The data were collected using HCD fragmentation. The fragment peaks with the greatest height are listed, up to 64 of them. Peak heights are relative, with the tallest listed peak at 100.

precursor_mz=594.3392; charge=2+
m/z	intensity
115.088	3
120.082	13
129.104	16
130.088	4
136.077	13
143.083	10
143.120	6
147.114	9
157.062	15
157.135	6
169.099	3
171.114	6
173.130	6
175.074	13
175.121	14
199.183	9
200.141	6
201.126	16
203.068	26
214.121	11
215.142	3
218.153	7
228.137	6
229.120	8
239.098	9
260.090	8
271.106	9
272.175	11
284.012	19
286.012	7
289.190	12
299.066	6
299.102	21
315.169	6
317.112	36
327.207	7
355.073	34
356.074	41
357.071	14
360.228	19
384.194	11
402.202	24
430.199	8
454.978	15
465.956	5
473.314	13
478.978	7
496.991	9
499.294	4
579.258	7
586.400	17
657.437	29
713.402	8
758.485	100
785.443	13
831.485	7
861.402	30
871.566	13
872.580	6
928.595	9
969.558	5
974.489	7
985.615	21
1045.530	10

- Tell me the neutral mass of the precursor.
  1186.664 Da; that is (m/z − 1.00728) times 2.

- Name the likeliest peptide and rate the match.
  SDGGITALIAAAK, 99%

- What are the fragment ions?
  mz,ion
758.485,y8
317.112,b4
657.437,y7
203.068,b2
402.202,a5
985.615,y11
299.102,b4-H2O
360.228,y4
586.400,y6
129.104,y1-H2O
201.126,y2-NH3
175.074,a2
473.314,y5
871.566,y9
289.190,y3
214.121,internal AAA
143.083,internal AA
147.114,y1
928.595,y10
260.090,b3
430.199,b5
327.207,internal IAAA
218.153,y2
143.120,internal GI-CO
171.114,internal GI
228.137,internal GGI
200.141,y2-H2O
130.088,y1-NH3
215.142,internal IT
115.088,internal AA-CO